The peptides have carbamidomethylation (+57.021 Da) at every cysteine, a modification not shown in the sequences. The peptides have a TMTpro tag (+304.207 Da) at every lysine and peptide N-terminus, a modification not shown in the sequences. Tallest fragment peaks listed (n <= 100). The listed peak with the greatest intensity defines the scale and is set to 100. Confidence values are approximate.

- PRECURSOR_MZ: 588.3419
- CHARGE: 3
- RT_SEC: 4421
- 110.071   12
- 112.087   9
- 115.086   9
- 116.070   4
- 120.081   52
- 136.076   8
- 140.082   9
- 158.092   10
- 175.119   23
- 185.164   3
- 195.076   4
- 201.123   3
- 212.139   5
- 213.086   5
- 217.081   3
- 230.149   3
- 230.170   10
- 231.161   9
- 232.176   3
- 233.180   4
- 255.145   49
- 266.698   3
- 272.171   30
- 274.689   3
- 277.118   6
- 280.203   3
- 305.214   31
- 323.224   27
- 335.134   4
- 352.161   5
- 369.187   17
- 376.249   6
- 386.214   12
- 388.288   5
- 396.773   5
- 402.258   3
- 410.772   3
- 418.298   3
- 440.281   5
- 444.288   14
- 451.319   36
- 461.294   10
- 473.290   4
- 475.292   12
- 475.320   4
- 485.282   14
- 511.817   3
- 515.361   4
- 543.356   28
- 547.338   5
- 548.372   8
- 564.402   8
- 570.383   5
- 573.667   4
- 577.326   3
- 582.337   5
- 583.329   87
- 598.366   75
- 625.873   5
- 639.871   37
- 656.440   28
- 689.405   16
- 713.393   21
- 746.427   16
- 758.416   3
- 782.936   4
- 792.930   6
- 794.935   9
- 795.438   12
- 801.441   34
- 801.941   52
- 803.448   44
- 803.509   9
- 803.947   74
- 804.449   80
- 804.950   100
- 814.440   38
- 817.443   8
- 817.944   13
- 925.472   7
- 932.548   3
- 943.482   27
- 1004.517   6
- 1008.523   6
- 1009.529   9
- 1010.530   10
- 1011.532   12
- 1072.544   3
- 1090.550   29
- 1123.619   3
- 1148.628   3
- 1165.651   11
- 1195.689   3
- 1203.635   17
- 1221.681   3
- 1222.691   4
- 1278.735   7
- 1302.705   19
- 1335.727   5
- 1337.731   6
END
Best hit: RVLFETDLVNPR [0.99]
Mass error: -1.3 ppm
Protein: Nidogen-1 (NID1, P14543)
Position in protein: 1056-1067
Stretches of unproven order: none
Identified fragments: 175.119 y1+ | 272.171 y2+ | 386.214 y3+ | 485.282 y4+ | 598.366 y5+ | 713.393 y6+ | 814.440 y7+ | 943.482 y8+ | 1090.550 y9+ | 1203.635 y10+ | 1302.705 y11+ | 231.161 b1++ | 410.772 b4++ | 475.292 b5++ | 1165.651 b7+ | 583.329 b7++ | 1278.735 b8+ | 639.871 b8++ | 689.405 b9++ | 746.427 b10++ | 158.092 y1-NH3+ | 255.145 y2-NH3+ | 369.187 y3-NH3+ | 925.472 y8-H2O+ | 1072.544 y9-H2O+ | 543.356 b2-NH3+ | 656.440 b3-NH3+ | 803.509 b4-NH3+ | 402.258 b4-NH3++ | 932.548 b5-NH3+ | 1148.628 b7-NH3+ | 582.337 parent-H2O+++ | 217.081 int(TD) | 277.118 int(FE) | 112.087 imm(R-NH3) | 120.081 imm(F) | 305.214 cleaved tag

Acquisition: Sample origin: Homo sapiens. Proteins were proteolysed with trypsin. Instrument: Orbitrap Exploris 480 (fragmentation by HCD).